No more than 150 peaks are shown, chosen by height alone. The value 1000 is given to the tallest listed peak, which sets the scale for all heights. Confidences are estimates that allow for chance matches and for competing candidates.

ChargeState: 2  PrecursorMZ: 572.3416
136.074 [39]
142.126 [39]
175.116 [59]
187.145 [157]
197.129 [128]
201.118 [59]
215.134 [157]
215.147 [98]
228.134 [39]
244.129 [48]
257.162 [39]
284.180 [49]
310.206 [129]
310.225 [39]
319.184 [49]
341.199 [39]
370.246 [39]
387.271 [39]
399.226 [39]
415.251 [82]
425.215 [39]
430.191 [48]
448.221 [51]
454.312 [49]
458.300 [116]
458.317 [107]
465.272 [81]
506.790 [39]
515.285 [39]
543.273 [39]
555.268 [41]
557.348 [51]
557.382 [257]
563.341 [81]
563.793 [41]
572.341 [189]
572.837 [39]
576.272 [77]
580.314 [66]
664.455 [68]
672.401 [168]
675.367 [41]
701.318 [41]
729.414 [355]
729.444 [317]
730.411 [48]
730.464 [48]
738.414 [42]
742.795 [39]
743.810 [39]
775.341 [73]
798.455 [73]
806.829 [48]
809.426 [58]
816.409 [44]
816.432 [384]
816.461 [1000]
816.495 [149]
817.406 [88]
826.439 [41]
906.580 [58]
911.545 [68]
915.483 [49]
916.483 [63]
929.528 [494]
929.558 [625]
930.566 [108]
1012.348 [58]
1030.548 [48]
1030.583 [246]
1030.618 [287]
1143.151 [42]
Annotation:
y(1): 175.116
y(3): 387.271
y(4): 458.317
y(5): 557.382
y(6): 672.401
y(7): 729.414
y(8): 816.461
y(9): 929.528
y(9)²⁺: 465.272
y(10): 1030.583
b(2): 215.134
b(4): 415.251
y(2)-NH3: 257.162
y(3)-NH3: 370.246
y(8)-H2O: 798.455
y(9)-H2O: 911.545
y(10)-H2O²⁺: 506.790
b(2)-H2O: 197.129
b(3)-H2O: 310.206
a(2): 187.145
prec-H2O²⁺: 563.341
prec²⁺: 572.341
prec²⁺ M+1: 572.837
y(7) M+1: 730.411
Peptide candidates:
- ITLSGDVALVR 99%
Formula: C50H90N14O16 | Bonds covered: 9 of 10 | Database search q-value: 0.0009 | Stretches of unproven order: L9-V10

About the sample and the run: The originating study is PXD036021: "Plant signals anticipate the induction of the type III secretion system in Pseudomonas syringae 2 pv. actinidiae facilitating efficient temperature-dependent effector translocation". The specimen is from Pseudomonas syringae. Secretome of Pseudomonas syringae pv. actinidiae biovar 3 was compared after 24 h in hrp-inducing minimal medium with or without kiwifruit or tomato leaf extract. The study asks how plant signals and temperature affect type III secretion and protein secretion. Proteins were cut into peptides with trypsin. Acquired on TripleTOF 5600.